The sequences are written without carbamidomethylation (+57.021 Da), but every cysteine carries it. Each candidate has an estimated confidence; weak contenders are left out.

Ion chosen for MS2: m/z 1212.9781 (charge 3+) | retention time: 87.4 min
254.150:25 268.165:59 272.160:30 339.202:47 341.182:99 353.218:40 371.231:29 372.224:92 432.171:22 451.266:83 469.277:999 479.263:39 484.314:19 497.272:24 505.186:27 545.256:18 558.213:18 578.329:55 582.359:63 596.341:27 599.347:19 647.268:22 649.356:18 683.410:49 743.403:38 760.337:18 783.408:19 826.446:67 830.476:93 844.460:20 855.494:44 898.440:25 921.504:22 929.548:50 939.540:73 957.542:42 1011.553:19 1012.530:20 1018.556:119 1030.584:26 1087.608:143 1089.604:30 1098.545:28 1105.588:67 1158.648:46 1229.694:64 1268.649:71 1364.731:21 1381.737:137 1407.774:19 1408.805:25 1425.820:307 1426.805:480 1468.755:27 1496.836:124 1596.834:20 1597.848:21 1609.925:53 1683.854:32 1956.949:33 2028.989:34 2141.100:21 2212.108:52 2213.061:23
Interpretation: AVTVLDKQYSYLSQSSDAALAPVAAGTVFTLPPAGK, confident
Modifications: none
Elemental formula: C165H262N40O52
Monoisotopic mass: 3635.9087 Da
Error: +1.0 ppm
Intensity explained: 68%
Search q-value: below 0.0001
Source protein: Minor extracellular protease vpr (SMACR_06677, A0A8S8ZWB8)
Labelled peaks: {"b3-H2O": 254.150, "internal APV": 268.165, "b3": 272.160, "internal APVA": 339.202, "b4-H2O": 353.218, "b4": 371.231, "y4": 372.224, "y5": 469.277, "b5": 484.314, "internal PVAAGT": 497.272, "y6": 582.359, "b6": 599.347, "y7": 683.410, "y8": 830.476, "b8": 855.494, "y9": 929.548, "y22-NH3++": 1012.530, "b9": 1018.556, "y10": 1030.584, "y11": 1087.608, "b10": 1105.588, "y12": 1158.648, "y13": 1229.694, "b11": 1268.649, "b12": 1381.737, "y15": 1425.820, "b13": 1468.755, "y16": 1496.836, "b14": 1596.834, "b14 13C": 1597.848, "y17": 1609.925, "b15": 1683.854, "b18": 1956.949, "b20": 2141.100, "b21": 2212.108}

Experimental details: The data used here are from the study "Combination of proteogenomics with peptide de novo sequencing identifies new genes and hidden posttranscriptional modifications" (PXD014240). The analysed material came from Sordaria macrospora. The sample: strain: R19027 (wild type); genotype: wild type; genome: PRJNA391581; material: mycelium; time: 7 days; medium: BMM liquid medium; method: trypsin digestion, pH 8. enzyme=trypsin.